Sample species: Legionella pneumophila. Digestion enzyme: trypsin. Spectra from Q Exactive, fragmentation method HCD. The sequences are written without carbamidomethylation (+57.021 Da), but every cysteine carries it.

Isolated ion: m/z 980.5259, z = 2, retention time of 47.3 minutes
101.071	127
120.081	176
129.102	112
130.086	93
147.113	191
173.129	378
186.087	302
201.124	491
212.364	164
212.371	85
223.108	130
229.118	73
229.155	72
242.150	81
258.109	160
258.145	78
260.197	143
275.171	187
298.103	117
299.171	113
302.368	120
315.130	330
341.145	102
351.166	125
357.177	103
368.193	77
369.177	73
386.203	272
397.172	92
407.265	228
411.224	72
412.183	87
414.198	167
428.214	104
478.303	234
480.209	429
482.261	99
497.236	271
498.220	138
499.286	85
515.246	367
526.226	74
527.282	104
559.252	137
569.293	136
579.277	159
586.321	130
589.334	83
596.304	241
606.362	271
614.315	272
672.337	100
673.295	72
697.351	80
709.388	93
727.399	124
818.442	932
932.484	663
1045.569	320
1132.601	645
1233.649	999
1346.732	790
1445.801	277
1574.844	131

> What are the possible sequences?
{"SLGQEVLTSLNPDQAFIK": "99%"}

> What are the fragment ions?
101.071 imm Q, 120.081 imm F, 129.102 y(1)-H2O, 130.086 y(1)-NH3, 147.113 y(1), 173.129 a(2), 186.087 internal-GQ, 201.124 b(2), 229.118 internal-EV, 258.109 internal-QE, 258.145 b(3), 260.197 y(2), 299.171 internal-LGQ, 315.130 internal-GQE, 341.145 internal-PDQ, 357.177 internal-QEV, 368.193 b(4)-H2O, 369.177 b(4)-NH3, 386.203 b(4), 407.265 y(3), 412.183 internal-PDQA, 414.198 internal-GQEV, 428.214 internal-LGQE, 478.303 y(4), 497.236 b(5)-H2O, 498.220 b(5)-NH3, 515.246 b(5), 559.252 internal-PDQAF, 586.321 a(6), 589.334 y(5)-NH3, 596.304 b(6)-H2O, 606.362 y(5), 614.315 b(6), 672.337 internal-PDQAFI, 709.388 b(7)-H2O, 727.399 b(7), 818.442 y(7), 932.484 y(8), 1045.569 y(9), 1132.601 y(10), 1233.649 y(11), 1346.732 y(12), 1445.801 y(13), 1574.844 y(14)

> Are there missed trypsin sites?
Zero missed sites.

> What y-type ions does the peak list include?
y1, y2, y3, y4, y5, y7, y8, y9, y10, y11, y12, y13 and y14.

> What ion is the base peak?
At m/z 1233.649 the ion is y(11), which denotes the last 11 residues (TSLNPDQAFIK), charge 1+.

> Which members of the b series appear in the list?
b2, b3, b4, b5, b6 and b7.